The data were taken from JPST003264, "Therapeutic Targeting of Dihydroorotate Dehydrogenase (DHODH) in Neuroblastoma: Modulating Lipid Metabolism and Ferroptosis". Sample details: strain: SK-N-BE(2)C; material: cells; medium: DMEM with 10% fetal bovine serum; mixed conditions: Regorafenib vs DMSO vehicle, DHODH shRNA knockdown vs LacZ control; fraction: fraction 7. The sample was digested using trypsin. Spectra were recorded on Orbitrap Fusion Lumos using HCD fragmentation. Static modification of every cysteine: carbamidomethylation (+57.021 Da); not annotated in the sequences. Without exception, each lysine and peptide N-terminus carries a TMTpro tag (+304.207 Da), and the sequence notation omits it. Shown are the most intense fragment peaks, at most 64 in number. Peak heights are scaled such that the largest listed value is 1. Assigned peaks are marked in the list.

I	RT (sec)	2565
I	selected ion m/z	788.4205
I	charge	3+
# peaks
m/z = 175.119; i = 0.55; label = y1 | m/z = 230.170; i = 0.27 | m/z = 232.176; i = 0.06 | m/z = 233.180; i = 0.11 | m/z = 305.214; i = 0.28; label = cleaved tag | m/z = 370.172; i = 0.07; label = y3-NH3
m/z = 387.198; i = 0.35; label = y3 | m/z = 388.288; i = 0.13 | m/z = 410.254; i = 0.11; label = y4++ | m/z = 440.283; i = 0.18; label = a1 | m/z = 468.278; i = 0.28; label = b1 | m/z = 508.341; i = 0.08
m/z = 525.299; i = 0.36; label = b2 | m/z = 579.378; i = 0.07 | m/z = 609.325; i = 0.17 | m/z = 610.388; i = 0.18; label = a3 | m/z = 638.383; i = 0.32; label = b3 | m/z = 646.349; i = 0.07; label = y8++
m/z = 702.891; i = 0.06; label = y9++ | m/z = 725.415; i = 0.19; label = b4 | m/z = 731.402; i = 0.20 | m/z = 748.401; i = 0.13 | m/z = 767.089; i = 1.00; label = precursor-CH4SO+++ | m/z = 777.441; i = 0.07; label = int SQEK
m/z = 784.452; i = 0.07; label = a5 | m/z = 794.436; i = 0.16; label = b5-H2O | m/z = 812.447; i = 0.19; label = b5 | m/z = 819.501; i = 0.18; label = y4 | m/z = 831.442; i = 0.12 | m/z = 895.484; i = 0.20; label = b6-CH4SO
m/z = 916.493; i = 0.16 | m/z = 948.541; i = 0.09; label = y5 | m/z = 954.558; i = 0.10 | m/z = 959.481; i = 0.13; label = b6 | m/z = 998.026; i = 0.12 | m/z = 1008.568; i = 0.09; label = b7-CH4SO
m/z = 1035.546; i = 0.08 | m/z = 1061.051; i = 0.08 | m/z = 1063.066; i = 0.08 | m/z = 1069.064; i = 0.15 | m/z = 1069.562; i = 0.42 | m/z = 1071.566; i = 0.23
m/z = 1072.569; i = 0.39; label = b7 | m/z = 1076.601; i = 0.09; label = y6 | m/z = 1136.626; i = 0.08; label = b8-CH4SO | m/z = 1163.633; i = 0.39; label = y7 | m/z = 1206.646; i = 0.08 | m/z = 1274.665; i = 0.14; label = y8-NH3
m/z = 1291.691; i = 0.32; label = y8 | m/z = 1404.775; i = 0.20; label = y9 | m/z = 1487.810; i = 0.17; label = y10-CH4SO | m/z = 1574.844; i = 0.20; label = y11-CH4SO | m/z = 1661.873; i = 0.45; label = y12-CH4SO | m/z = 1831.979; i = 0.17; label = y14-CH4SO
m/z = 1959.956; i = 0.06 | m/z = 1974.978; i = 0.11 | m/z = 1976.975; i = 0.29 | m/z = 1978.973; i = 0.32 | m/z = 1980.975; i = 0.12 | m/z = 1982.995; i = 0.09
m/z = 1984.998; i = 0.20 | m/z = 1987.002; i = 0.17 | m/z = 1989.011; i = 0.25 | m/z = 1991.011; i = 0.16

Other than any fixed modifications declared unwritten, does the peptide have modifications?
The answer is yes: oxidation on M6.

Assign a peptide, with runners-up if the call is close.
1. YGISSM(ox)IQSQEKPDR (high)